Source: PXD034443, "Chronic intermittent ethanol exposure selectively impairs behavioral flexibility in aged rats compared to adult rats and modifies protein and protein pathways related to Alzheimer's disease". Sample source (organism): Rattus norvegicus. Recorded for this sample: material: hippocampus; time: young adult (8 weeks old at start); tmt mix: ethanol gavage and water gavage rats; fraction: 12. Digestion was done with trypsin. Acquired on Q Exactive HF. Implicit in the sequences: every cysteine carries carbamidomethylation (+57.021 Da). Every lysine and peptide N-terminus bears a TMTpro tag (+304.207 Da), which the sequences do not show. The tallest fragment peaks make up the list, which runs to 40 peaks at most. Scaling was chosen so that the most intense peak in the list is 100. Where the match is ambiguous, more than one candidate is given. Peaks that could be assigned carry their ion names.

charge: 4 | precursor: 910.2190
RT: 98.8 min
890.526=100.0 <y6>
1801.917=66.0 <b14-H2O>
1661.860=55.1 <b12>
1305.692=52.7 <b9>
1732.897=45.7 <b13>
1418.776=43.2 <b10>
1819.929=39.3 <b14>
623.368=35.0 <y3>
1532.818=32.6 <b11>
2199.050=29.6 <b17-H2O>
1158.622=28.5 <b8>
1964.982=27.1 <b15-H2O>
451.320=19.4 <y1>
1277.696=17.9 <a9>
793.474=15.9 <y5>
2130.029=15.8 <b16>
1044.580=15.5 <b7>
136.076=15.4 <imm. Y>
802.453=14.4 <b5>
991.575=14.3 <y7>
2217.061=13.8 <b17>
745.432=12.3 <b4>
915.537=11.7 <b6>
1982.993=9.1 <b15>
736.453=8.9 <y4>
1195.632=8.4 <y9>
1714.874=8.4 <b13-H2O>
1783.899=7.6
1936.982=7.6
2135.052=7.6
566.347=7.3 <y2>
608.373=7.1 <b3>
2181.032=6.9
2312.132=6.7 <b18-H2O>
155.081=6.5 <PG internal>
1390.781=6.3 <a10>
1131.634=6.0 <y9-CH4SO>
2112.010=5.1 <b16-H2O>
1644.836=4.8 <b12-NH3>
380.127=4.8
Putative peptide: GVFHGIENFINEASYM(ox)SILGM(ox)TPGLGDK - 0.99
Elemental formula: C150[13C]14H255N35[15N]4O49S2
Protein: Glutamate dehydrogenase 1, mitochondrial (Glud1, P10860)
Protein positions: 275-302
Species: Rattus norvegicus
Precursor neutral mass: 3636.847 Da